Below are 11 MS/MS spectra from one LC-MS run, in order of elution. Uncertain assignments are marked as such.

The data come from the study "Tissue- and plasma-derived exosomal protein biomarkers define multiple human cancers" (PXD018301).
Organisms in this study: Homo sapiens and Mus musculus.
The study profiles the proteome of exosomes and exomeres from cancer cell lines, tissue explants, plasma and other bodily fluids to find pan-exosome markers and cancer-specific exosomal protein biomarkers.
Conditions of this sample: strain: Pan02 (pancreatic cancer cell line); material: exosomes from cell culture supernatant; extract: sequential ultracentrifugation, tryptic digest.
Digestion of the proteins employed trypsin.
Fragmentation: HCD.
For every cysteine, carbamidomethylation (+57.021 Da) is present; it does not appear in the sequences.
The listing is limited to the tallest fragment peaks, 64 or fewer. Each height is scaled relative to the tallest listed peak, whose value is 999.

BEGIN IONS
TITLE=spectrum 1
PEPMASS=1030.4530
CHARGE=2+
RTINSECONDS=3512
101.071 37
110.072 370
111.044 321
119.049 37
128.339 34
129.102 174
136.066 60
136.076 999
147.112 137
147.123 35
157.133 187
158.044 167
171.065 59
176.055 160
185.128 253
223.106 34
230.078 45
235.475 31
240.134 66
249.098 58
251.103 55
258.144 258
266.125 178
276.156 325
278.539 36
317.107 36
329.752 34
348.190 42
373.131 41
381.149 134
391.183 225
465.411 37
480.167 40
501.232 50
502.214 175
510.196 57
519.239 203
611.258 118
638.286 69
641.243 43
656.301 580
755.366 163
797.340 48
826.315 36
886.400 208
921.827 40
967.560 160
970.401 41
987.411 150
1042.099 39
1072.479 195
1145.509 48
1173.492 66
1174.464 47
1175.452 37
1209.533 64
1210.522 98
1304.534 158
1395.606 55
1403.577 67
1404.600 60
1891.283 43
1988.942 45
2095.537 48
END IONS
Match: LAYSNDGEHWMVHQDEK as its M+1 isotope 0.99
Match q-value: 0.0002
Protein: EGF-like repeat and discoidin I-like domain-containing protein 3 (Edil3, O35474)
Organism: Mus musculus
Ions assigned:
m/z 101.07: imm. Q
m/z 110.07: imm. H
m/z 129.10: y_1-H2O
m/z 136.08: imm. Y
m/z 147.11: y_1
m/z 157.13: a_2
m/z 185.13: b_2
m/z 223.11: int. YS-CO
m/z 230.08: int. ND
m/z 251.10: int. YS
m/z 258.14: y_2-H2O
m/z 266.13: int. HQ
m/z 276.16: y_2
m/z 317.11: int. SND
m/z 348.19: b_3
m/z 373.13: int. QDE
m/z 381.15: int. HQD
m/z 391.18: y_3
m/z 501.23: y_4-H2O
m/z 502.21: y_4-NH3
m/z 510.20: int. HQDE
m/z 519.24: y_4
m/z 638.29: y_5-H2O
m/z 656.30: y_5
m/z 755.37: y_6
m/z 886.40: y_7
m/z 987.41: b_9
m/z 1072.48: y_8
m/z 1173.49: b_10
m/z 1209.53: y_9
m/z 1304.53: b_11
m/z 1395.61: y_11

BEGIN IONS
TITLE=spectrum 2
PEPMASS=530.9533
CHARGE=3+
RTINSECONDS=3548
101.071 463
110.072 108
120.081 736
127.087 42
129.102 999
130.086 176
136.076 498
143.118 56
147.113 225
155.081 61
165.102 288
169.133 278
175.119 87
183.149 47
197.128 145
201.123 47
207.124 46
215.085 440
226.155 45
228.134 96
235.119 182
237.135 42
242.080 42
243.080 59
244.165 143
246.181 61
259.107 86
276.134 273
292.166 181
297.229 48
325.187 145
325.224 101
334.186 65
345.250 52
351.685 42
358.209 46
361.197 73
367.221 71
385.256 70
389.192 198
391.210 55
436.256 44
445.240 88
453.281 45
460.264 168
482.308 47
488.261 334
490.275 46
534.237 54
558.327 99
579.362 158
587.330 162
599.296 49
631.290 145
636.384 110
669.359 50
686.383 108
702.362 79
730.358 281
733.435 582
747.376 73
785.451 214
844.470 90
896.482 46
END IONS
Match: CVYKPVQ(-17.03)PGPHVVK 0.50
Ions assigned:
m/z 110.07: imm. H
m/z 129.10: y_1-H2O
m/z 130.09: y_1-NH3
m/z 136.08: imm. Y
m/z 147.11: y_1
m/z 246.18: y_2
m/z 276.13: b_4++
m/z 325.22: int. KPV
m/z 334.19: int. PHV
m/z 345.25: y_3
m/z 367.22: y_7++
m/z 389.19: int. PGPH
m/z 391.21: int. GPHV
m/z 436.26: int. KPVQ(-17.03)
m/z 482.31: y_4
m/z 488.26: int. PGPHV
m/z 534.24: b_4-NH3
m/z 579.36: y_5
m/z 587.33: int. PGPHVV
m/z 631.29: b_5-NH3
m/z 636.38: y_6
m/z 730.36: b_6-NH3
m/z 733.44: y_7
m/z 844.47: y_8

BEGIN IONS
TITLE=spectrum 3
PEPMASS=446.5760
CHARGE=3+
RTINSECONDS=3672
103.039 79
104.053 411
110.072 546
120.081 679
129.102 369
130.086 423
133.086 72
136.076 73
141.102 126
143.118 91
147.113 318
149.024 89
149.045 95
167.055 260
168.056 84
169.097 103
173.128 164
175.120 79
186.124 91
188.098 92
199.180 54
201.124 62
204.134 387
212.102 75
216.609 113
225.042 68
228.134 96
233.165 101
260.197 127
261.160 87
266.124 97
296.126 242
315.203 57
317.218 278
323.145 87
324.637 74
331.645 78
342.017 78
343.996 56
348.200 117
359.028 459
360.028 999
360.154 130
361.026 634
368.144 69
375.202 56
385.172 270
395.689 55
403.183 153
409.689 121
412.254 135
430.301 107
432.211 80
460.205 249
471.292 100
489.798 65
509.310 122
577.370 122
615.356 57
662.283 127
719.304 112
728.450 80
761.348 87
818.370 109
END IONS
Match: unidentified

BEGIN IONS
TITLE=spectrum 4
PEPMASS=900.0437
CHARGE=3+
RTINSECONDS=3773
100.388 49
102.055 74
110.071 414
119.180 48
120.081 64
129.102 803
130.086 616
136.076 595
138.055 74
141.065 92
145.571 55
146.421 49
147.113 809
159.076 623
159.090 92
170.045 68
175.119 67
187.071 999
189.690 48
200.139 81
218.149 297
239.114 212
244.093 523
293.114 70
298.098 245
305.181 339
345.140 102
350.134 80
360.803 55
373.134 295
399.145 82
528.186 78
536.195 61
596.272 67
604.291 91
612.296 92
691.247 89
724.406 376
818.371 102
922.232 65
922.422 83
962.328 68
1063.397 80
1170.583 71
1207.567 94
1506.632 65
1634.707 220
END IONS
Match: DAGEYECHTPNTDERYFGSYSAK as its M+1 isotope 0.95
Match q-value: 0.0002
Protein: Immunoglobulin superfamily member 3 (Igsf3, Q6ZQA6)
Organism: Mus musculus
Ions assigned:
m/z 102.06: imm. E
m/z 110.07: imm. H
m/z 120.08: imm. F
m/z 129.10: y_1-H2O
m/z 130.09: y_1-NH3
m/z 136.08: imm. Y
m/z 147.11: y_1
m/z 159.08: a_2
m/z 187.07: b_2
m/z 200.14: y_2-H2O
m/z 218.15: y_2
m/z 239.11: int. HT
m/z 244.09: b_3
m/z 293.11: int. EY
m/z 298.10: int. CH
m/z 305.18: y_3
m/z 345.14: a_4
m/z 350.13: int. GEY
m/z 373.13: b_4
m/z 399.15: int. CHT
m/z 528.19: int. ECHT
m/z 536.20: b_5
m/z 604.29: y_10++
m/z 612.30: y_6
m/z 922.42: y_8
m/z 962.33: b_8
m/z 1207.57: y_10

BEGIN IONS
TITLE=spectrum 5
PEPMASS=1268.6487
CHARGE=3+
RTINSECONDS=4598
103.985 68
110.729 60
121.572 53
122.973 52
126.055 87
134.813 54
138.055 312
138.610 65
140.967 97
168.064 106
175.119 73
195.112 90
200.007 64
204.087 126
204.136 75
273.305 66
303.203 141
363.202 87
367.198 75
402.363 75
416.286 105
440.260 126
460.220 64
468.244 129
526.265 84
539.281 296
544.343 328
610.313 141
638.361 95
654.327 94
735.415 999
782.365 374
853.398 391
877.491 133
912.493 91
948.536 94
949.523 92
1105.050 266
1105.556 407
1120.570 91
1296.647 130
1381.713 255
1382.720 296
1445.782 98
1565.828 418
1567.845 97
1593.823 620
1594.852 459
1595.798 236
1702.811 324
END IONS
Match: DLQQSIAREPSAPSIPPPAYQSSPAAGHAAAPPTPAPR as its M+2 isotope 0.80; alternatively DLQQSIAREPSAPSIPPPAYQ(+0.98)SSPAAGHAAAPPTPAPR as its M+1 isotope 0.05
Protein: Programmed cell death 6-interacting protein (Pdcd6ip, Q9WU78)
Organism: Mus musculus
Ions assigned (first sequence):
m/z 175.12: y_1
m/z 363.20: int. PPPA
m/z 367.20: int. APPT
m/z 440.26: y_4
m/z 460.22: int. PAYQ
m/z 526.27: int. PPPAY
m/z 638.36: y_6
m/z 654.33: int. PPPAYQ
m/z 735.42: y_7
m/z 877.49: y_9
m/z 912.49: b_8
m/z 948.54: y_10
m/z 1105.05: y_23++
m/z 1105.56: y_23++ isotope
m/z 1120.57: b_10-H2O
m/z 1296.65: b_12
m/z 1381.71: y_15
m/z 1382.72: y_15 isotope
m/z 1565.83: a_15
m/z 1593.82: b_15

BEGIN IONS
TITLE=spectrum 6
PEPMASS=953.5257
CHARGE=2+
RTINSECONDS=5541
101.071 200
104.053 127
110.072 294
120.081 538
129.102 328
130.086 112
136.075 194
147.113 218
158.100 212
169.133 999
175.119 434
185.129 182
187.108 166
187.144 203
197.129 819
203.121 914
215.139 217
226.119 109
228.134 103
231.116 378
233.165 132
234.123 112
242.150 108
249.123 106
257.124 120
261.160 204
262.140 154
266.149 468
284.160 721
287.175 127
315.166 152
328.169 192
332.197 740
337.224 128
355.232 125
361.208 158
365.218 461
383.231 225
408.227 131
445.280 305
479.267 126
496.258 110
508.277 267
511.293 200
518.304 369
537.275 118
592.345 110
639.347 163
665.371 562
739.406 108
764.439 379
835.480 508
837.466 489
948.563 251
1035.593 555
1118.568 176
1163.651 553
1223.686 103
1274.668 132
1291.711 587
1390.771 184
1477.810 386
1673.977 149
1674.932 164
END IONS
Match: MVPVSVQQSLAVFSQRK as its M+2 isotope 0.99
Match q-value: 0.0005
Protein: Programmed cell death 6-interacting protein (Pdcd6ip, Q9WU78)
Organism: Mus musculus
Ions assigned:
m/z 101.07: imm. Q
m/z 104.05: imm. M
m/z 120.08: imm. F
m/z 129.10: y_1-H2O
m/z 130.09: y_1-NH3
m/z 147.11: y_1
m/z 169.13: int. VP-CO
m/z 185.13: int. LA
m/z 187.11: int. VS
m/z 197.13: int. VP
m/z 203.12: a_2
m/z 228.13: int. VQ
m/z 231.12: b_2
m/z 257.12: int. QQ
m/z 266.15: int. PVS-H2O
m/z 284.16: int. PVS
m/z 315.17: int. SVQ
m/z 328.17: b_3
m/z 383.23: int. VPVS
m/z 496.26: b_5-H2O
m/z 518.30: y_4
m/z 639.35: int. PVSVQQ
m/z 665.37: y_5
m/z 739.41: y_13++
m/z 764.44: y_6
m/z 835.48: y_7
m/z 837.47: y_15++
m/z 948.56: y_8
m/z 1035.59: y_9
m/z 1163.65: y_10
m/z 1291.71: y_11
m/z 1390.77: y_12
m/z 1477.81: y_13

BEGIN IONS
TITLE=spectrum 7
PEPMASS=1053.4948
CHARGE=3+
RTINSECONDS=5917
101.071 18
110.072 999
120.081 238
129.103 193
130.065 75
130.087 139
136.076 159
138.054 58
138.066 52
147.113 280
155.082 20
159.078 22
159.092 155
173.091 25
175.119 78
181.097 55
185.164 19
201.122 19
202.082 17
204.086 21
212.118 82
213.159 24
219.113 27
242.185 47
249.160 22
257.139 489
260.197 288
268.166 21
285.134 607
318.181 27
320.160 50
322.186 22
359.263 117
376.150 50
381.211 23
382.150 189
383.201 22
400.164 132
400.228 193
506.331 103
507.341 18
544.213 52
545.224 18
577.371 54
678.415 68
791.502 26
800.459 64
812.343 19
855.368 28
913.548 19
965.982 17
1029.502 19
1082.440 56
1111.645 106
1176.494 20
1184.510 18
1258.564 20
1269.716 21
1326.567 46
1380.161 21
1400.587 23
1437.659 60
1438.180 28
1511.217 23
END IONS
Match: HFDGSYSTFGEHRGN(+0.98)SEGNTWLTAFVLK 0.40; alternatively HFDGSYSTFGEHRGNSEGN(+0.98)TWLTAFVLK 0.35; alternatively HFDGSYSTFGEHRGNSEGNTWLTAFVLK as its M+1 isotope 0.05
Ions assigned (first sequence):
m/z 110.07: imm. H
m/z 120.08: imm. F
m/z 129.10: y_1-H2O
m/z 130.09: y_1-NH3
m/z 136.08: imm. Y
m/z 147.11: y_1
m/z 155.08: int. TA-H2O
m/z 159.09: imm. W
m/z 173.09: int. TA
m/z 185.16: int. VL-CO
m/z 213.16: int. VL
m/z 219.11: int. AF
m/z 242.19: y_2-H2O
m/z 257.14: a_2
m/z 260.20: y_2
m/z 285.13: b_2
m/z 318.18: int. AFV
m/z 320.16: int. TAF
m/z 359.26: y_3
m/z 382.15: b_3-H2O
m/z 400.16: b_3
m/z 506.33: y_4
m/z 544.21: b_5
m/z 577.37: y_5
m/z 678.42: y_6
m/z 791.50: y_7
m/z 965.98: y_17++
m/z 1082.44: b_20-H2O++
m/z 1184.51: b_21++
m/z 1380.16: y_25++
m/z 1400.59: b_25++
m/z 1437.66: y_26++
m/z 1511.22: y_27++

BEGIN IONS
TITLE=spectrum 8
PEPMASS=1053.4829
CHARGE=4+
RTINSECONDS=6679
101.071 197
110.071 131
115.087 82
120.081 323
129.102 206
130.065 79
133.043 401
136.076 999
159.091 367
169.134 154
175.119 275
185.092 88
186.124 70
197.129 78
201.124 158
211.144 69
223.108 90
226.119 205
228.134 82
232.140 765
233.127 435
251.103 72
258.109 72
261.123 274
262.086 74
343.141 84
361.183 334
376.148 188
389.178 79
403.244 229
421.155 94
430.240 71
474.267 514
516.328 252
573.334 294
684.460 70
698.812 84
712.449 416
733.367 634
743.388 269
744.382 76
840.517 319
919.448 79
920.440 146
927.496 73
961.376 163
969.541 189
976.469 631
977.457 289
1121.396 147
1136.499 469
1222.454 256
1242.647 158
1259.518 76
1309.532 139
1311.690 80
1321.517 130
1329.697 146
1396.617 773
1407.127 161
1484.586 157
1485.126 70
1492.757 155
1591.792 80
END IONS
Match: VFRLPVQECLSYVTCAQCRDSQDPYCGWCVIEGR as its M+2 isotope 0.99
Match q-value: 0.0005
Ions assigned:
m/z 101.07: imm. Q
m/z 120.08: imm. F
m/z 133.04: imm. C(cam)
m/z 136.08: imm. Y
m/z 159.09: imm. W
m/z 169.13: int. PV-CO
m/z 175.12: y_1
m/z 197.13: int. PV
m/z 201.12: int. LS
m/z 211.14: int. LP
m/z 223.11: int. SY-CO
m/z 228.13: int. VQ
m/z 232.14: y_2
m/z 233.13: int. PY-CO
m/z 251.10: int. SY
m/z 258.11: int. QE
m/z 261.12: int. PY
m/z 262.09: int. TC
m/z 361.18: y_3
m/z 376.15: int. DPY
m/z 403.24: b_3
m/z 421.16: int. PYC
m/z 474.27: y_4
m/z 516.33: b_4
m/z 573.33: y_5
m/z 684.46: a_6
m/z 698.81: y_11++
m/z 712.45: b_6
m/z 733.37: y_6
m/z 840.52: b_7
m/z 919.45: y_7
m/z 969.54: b_8
m/z 976.47: y_8
m/z 1136.50: y_9
m/z 1242.65: b_10
m/z 1309.53: y_21++
m/z 1311.69: b_11-H2O
m/z 1329.70: b_11
m/z 1396.62: y_11
m/z 1407.13: b_23++
m/z 1492.76: b_12

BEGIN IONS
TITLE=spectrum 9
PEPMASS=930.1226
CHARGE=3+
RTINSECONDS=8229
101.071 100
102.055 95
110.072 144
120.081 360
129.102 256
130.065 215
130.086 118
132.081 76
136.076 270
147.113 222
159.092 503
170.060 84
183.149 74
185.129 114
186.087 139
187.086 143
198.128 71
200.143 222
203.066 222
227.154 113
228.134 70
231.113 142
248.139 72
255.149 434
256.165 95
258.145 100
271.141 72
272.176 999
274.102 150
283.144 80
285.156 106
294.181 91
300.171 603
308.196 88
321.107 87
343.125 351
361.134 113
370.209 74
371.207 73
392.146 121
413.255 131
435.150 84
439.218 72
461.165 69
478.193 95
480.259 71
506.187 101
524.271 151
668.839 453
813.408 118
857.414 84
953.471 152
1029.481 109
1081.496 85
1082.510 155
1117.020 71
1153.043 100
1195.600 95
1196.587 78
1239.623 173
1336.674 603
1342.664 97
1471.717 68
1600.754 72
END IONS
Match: WLLAAAGVEFEEEFLETREQYEK as its M+1 isotope 0.99
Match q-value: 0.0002
Protein: Glutathione S-transferase A4 (Gsta4, P24472)
Organism: Mus musculus
Ions assigned:
m/z 101.07: imm. Q
m/z 102.06: imm. E
m/z 120.08: imm. F
m/z 129.10: y_1-H2O
m/z 130.09: y_1-NH3
m/z 136.08: imm. Y
m/z 147.11: y_1
m/z 159.09: imm. W
m/z 228.13: int. AGV
m/z 256.17: int. LAA
m/z 258.15: y_2-H2O
m/z 271.14: int. AAAG
m/z 272.18: a_2
m/z 300.17: b_2
m/z 413.26: b_3
m/z 439.22: y_3
m/z 953.47: y_7
m/z 1081.50: y_17++
m/z 1082.51: y_8
m/z 1117.02: y_18++
m/z 1195.60: y_9
m/z 1342.66: y_10
m/z 1471.72: y_11
m/z 1600.75: y_12

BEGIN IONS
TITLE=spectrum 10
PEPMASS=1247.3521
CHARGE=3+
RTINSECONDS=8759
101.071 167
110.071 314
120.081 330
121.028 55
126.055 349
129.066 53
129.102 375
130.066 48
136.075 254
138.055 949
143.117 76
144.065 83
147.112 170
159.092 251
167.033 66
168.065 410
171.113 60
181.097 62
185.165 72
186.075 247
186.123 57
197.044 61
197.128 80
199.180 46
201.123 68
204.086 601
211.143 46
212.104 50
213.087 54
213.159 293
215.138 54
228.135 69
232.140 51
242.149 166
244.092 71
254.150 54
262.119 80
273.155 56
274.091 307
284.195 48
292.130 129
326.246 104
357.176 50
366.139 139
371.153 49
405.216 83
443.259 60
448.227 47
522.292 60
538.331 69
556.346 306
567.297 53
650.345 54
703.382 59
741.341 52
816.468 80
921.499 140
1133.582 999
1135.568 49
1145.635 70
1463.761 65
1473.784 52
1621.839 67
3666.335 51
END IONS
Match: VASGKLPINHQIIYQLQDVFNLLPDASLQEFVK as its M+2 isotope 0.85
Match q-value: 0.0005
Protein: 26S proteasome non-ATPase regulatory subunit 7 (Psmd7, P26516)
Organism: Mus musculus
Ions assigned:
m/z 101.07: imm. Q
m/z 110.07: imm. H
m/z 120.08: imm. F
m/z 129.10: y_1-H2O
m/z 136.08: imm. Y
m/z 143.12: a_2
m/z 147.11: y_1
m/z 171.11: b_2
m/z 197.13: y_3++
m/z 273.16: int. SGK
m/z 357.18: int. LQD
m/z 371.15: int. PDAS
m/z 443.26: b_5
m/z 522.29: y_4
m/z 538.33: b_6-H2O
m/z 556.35: b_6
m/z 567.30: y_10++
m/z 650.35: y_5
m/z 703.38: int. PINHQI
m/z 921.50: y_8
m/z 1133.58: y_10
m/z 1145.64: b_11
m/z 1473.78: y_13

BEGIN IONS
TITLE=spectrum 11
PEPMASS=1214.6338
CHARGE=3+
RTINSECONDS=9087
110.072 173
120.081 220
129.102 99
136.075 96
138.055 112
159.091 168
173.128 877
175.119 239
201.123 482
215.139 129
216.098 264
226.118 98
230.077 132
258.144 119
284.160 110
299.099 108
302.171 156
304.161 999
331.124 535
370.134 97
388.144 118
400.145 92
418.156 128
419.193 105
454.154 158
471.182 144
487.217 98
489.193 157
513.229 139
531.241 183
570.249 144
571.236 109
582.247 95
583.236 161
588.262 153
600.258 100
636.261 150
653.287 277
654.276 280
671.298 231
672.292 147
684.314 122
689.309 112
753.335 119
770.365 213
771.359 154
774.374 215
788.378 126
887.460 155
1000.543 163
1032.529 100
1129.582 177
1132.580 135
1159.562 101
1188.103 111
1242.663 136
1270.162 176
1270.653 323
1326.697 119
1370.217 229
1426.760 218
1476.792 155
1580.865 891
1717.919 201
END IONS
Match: SITNDSAVLSLFQSINTMHPQLLELLNQLDER as its M+2 isotope 0.99
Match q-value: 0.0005
Protein: Hepatocyte growth factor-regulated tyrosine kinase substrate (Hgs, Q99LI8)
Organism: Mus musculus
Ions assigned:
m/z 110.07: imm. H
m/z 120.08: imm. F
m/z 173.13: a_2
m/z 175.12: y_1
m/z 201.12: b_2
m/z 215.14: int. IT
m/z 216.10: int. TN
m/z 226.12: int. PQ
m/z 230.08: int. ND
m/z 258.14: int. SAV
m/z 284.16: b_3-H2O
m/z 302.17: b_3
m/z 304.16: y_2
m/z 331.12: int. TND
m/z 388.14: int. NDSA
m/z 418.16: int. TNDS
m/z 419.19: y_3
m/z 513.23: b_5-H2O
m/z 531.24: b_5
m/z 600.26: b_6-H2O
m/z 671.30: b_7-H2O
m/z 689.31: b_7
m/z 770.37: b_8-H2O
m/z 771.36: b_8-NH3
m/z 774.37: y_6
m/z 788.38: b_8
m/z 887.46: y_7
m/z 1000.54: y_8
m/z 1032.53: y_17++
m/z 1129.58: y_9
m/z 1132.58: y_19++
m/z 1188.10: y_20-NH3++
m/z 1242.66: y_10
m/z 1270.16: y_21++
m/z 1326.70: y_22++
m/z 1370.22: y_23++
m/z 1426.76: y_24++
m/z 1580.87: y_13
m/z 1717.92: y_14